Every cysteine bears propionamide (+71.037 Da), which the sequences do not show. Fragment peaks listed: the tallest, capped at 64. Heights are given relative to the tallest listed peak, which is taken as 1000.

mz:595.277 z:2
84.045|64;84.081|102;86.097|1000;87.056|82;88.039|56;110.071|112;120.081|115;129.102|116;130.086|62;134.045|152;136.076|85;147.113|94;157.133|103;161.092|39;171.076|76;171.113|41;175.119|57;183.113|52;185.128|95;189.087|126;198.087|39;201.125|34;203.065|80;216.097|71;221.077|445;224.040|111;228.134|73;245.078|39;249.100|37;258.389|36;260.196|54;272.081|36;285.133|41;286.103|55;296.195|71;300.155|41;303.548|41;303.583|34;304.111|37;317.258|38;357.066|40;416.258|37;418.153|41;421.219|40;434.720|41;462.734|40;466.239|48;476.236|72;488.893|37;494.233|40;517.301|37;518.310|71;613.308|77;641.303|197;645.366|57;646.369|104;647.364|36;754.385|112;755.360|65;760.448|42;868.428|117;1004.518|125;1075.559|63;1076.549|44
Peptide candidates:
1) LNEHFLNTSD (99%)
Modified residues: none
Formula: C51H76N14O19
Monoisotopic mass: 1188.5411 Da
Matched intensity: 60%
Backbone bonds with an ion: 7 of 9
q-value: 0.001
From protein: Isocitrate dehydrogenase [NADP], mitochondrial (IDH2, Q04467)
Species: Bos taurus
Precursor neutral mass: 1188.539 Da
Peptide ends: one end was not made by the enzyme
Residues whose order the peaks leave open: L1-N2, E3-H4
Fragment matches:
84.045|64 imm. E-H2O;84.081|102 ?;86.097|1000 imm. L/I;87.056|82 imm. N;88.039|56 imm. D;110.071|112 imm. H;120.081|115 imm. F;129.102|116 ?;130.086|62 ?;134.045|152 y1;136.076|85 ?;147.113|94 ?;157.133|103 ?;161.092|39 TS-CO internal;171.076|76 TS-H2O internal;171.113|41 ?;175.119|57 ?;183.113|52 ?;185.128|95 ?;189.087|126 TS internal;198.087|39 NT-H2O internal;201.125|34 ?;203.065|80 y2-H2O;216.097|71 NT internal;221.077|445 y2;224.040|111 ?;228.134|73 b2;245.078|39 ?;249.100|37 ?;258.389|36 ?;260.196|54 ?;272.081|36 ?;285.133|41 HF internal;286.103|55 ?;296.195|71 ?;300.155|41 ?;303.548|41 ?;303.583|34 ?;304.111|37 y3-H2O;317.258|38 ?;357.066|40 ?;416.258|37 ?;418.153|41 y4-H2O;421.219|40 ?;434.720|41 b7++;462.734|40 ?;466.239|48 a4;476.236|72 b8-H2O++;488.893|37 ?;494.233|40 b4;517.301|37 ?;518.310|71 ?;613.308|77 a5;641.303|197 b5;645.366|57 ?;646.369|104 ?;647.364|36 ?;754.385|112 b6;755.360|65 ?;760.448|42 ?;868.428|117 b7;1004.518|125 ?;1075.559|63 ?;1076.549|44 ?

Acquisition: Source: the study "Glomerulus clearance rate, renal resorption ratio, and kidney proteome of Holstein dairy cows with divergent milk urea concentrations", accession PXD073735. Sample species: Bos taurus. Sample conditions: strain: German Holstein; material: kidney cortex and medulla; medium: total mixed ration, 15% crude protein. Protease: trypsin. Mass spectrometer used: Q Exactive HF.